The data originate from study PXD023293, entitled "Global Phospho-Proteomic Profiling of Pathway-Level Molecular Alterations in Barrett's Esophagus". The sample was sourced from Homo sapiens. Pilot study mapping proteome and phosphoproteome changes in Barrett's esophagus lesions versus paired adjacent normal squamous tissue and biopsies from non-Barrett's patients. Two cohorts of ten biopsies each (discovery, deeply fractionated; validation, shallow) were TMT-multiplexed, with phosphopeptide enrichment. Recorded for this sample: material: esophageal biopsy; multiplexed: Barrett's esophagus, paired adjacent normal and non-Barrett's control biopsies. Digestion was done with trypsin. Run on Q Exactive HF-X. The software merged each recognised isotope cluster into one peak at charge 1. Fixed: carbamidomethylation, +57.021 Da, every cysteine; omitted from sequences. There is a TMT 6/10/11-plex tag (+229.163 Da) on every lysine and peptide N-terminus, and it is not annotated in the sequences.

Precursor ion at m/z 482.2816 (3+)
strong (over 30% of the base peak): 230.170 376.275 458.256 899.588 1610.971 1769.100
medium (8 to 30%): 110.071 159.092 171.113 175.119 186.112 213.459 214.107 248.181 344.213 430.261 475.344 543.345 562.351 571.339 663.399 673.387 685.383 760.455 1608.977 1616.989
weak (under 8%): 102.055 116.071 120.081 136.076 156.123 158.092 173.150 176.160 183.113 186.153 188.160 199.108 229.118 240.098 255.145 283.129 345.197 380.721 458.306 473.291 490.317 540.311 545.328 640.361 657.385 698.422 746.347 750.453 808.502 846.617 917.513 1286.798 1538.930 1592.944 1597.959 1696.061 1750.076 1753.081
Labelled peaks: 376.275 is y1 +K | 562.351 is y2 +W | 663.399 is y3 +T | 760.455 is y4 +P | 344.213 is b1 +N | 458.256 is b2 +N | 571.339 is b3 +L | 685.383 is b4 +N | 545.328 is y2-NH3 | 430.261 is a2 | 543.345 is a3 | 657.385 is a4 | 159.092 is imm. W | 230.170 is whole tag
Proposed peptide: NNLNPTWK
Probability: 0.99
Modifications: only the fixed ones
Calculated monoisotopic mass: 1443.8240 Da
Mass error: -0.7 ppm
Backbone bonds with an ion: 7 of 7
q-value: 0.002
Precursor neutral mass: 1443.823 Da